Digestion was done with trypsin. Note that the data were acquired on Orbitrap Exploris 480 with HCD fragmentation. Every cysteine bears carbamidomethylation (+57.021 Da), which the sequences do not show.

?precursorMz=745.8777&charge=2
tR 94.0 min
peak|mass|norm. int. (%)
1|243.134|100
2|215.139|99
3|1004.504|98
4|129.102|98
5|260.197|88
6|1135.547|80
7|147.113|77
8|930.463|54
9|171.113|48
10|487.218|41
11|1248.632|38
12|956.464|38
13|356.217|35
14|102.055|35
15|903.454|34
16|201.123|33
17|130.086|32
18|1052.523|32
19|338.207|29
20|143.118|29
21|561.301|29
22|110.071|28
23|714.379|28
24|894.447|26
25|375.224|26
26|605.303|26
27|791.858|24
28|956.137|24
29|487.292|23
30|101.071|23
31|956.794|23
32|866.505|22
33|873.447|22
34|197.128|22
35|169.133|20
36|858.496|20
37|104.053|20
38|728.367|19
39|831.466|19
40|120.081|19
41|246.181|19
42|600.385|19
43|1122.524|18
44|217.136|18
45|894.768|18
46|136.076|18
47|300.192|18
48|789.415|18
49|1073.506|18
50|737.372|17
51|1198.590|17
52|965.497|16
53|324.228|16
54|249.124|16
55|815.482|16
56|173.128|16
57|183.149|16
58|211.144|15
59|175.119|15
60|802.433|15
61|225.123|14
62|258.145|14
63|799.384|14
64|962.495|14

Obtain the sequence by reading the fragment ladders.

The precursor, m/z 745.8777 with charge state 2+, has neutral mass 1489.741 Da.

In the y series, reading runs from the C-terminus and begins at water plus a proton (19.018):
y1 147.113: +128.095 = K
y2 246.181: +99.068 = V
y3 375.224: +129.043 = E
y4 561.301: +186.077 = W
y6 789.415: +228.114 = a gap, perhaps D + L/I, or E + V
y7 903.454: +114.039 = N
y8 1004.504: +101.050 = T
y9 1135.547: +131.043 = M
y10 1248.632: +113.085 = L/I
MH+ - last y ion: 242.12 = a gap, perhaps E + L/I, or N + Q

Starting from a proton (1.007), the b series reads from the N-terminus:
b2 243.134: +242.127 = a gap, perhaps E + L/I, or K + N
b3 356.217: +113.083 = L/I
b ion 930.463: +574.246 = a gap of unknown composition

So far the sequence reads (242.127 Da)LMTN(228.114 Da)WEVK, with masses in place of the unread parts. Any L could be I.

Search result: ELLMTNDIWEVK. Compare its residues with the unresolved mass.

Gap 242.127 -> EL (242.127)
Gap 228.114 -> DI (228.111)
The peptide's calculated mass is 1489.749 Da.

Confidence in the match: firm
Labelled peaks: a1 at 102.055, imm(M) at 104.053, y1-H2O at 129.102, y1-NH3 at 130.086, y1 at 147.113, a2 at 215.139, b2-H2O at 225.123, b2 at 243.134, y2 at 246.181, b3-H2O at 338.207, b3 at 356.217, y3 at 375.224, y4 at 561.301, precursor-NH3++ at 737.372, y6 at 789.415, y7 at 903.454, b8 at 930.463, y8 at 1004.504, y9 at 1135.547, y10 at 1248.632